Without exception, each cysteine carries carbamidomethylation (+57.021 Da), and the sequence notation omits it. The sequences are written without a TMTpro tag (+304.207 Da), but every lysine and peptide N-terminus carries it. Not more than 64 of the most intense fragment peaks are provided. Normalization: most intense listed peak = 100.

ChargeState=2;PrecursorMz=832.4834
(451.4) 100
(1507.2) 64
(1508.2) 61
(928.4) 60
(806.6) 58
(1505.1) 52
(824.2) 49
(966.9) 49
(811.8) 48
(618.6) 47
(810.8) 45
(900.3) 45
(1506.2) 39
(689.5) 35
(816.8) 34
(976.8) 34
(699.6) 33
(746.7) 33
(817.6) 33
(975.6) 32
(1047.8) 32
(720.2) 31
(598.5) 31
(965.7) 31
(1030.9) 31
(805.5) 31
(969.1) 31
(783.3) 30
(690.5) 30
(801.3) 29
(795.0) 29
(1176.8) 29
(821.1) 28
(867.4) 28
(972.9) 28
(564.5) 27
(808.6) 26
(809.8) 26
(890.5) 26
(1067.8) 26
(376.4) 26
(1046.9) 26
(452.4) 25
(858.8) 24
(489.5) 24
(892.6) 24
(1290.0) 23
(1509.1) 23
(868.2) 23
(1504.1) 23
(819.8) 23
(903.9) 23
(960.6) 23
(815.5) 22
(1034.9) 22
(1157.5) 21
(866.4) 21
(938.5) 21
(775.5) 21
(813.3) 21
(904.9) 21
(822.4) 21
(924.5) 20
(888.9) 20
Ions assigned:
* 451.4 = y1
* 618.6 = b3
* 689.5 = b4
* 699.6 = y3
* 975.6 = y5
* 598.5 = y2
* 965.7 = b6
* 808.6 = a5
* 376.4 = b1
* 452.4 = y1 13C
* 489.5 = b2
Candidates:
#1 ALEAFETFK (99%)
Formula: C66[13C]14H124N12[15N]4O21 | Calculated monoisotopic mass: 1662.9478 Da | Bond coverage: 7 of 8 | Protein match: Sorbitol dehydrogenase (SORD, Q00796) | Protein positions: 331-339 | Protein's organism: Homo sapiens | Precursor neutral mass: 1662.952 Da | Residues whose order the peaks leave open: F5-E6

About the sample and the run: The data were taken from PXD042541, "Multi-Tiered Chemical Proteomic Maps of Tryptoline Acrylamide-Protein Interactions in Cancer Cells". Sample from Homo sapiens. The sample: strain: Ramos; material: cells. Digest: trypsin. The data were collected using CID fragmentation. Fragment tolerance: 0.5 m/z.